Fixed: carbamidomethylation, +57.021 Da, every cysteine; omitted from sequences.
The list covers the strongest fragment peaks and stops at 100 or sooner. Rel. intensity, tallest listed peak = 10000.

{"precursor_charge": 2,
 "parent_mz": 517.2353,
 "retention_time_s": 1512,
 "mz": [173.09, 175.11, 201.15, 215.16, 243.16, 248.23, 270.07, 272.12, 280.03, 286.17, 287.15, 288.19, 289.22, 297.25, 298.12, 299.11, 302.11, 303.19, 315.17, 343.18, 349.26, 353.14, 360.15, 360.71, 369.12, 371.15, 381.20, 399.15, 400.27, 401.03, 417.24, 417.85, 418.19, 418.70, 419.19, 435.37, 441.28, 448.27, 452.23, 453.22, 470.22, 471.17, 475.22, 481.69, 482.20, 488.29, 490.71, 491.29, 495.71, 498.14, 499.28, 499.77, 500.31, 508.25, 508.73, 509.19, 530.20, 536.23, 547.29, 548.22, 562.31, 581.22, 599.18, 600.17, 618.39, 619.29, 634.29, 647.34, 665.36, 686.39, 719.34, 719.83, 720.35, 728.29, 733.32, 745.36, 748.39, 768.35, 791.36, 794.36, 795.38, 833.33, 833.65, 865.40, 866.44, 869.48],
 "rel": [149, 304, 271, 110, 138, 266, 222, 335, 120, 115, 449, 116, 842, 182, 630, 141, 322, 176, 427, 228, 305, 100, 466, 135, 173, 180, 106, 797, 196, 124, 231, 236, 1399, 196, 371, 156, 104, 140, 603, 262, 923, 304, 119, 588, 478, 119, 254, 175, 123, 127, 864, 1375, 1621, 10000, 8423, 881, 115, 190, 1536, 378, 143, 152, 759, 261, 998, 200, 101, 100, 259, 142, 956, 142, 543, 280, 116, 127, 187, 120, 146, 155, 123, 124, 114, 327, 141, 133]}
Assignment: QWTAEENR
Match probability: 99%
Formula: C43H64N14O16; Calculated mass: 1032.4625 Da; Matched intensity: 47%; From protein: Acyl-[acyl-carrier-protein] desaturase (AB1Y20_017947, A0AB34JQP6); Observed mass: 1032.456 Da
Fragment assignments: y1 175.11, y2-NH3 272.12, a2 287.15, y2 289.22, b2-NH3 298.12, b2 315.17, y6++ 360.15, b3-NH3 399.15, y3 418.19, b4-NH3 470.22, b4-NH3 isotope 471.17, parent-H2O++ 508.25, y4 547.29, y4 isotope 548.22, b5-NH3 599.18, b5-NH3 isotope 600.17, y5 618.39, y5 isotope 619.29, y6 719.34, b6-NH3 728.29

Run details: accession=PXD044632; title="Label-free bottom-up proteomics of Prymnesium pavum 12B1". The sample was prepared from Prymnesium parvum. Conditions of this sample: strain: 12B1; material: lyophilized cell pellet; extract: tryptic peptides (urea/SDS lysate). Protein cleavage by trypsin. Note that the data were acquired on Orbitrap Fusion with CID fragmentation. MS2 resolution: low (0.5 m/z tolerance).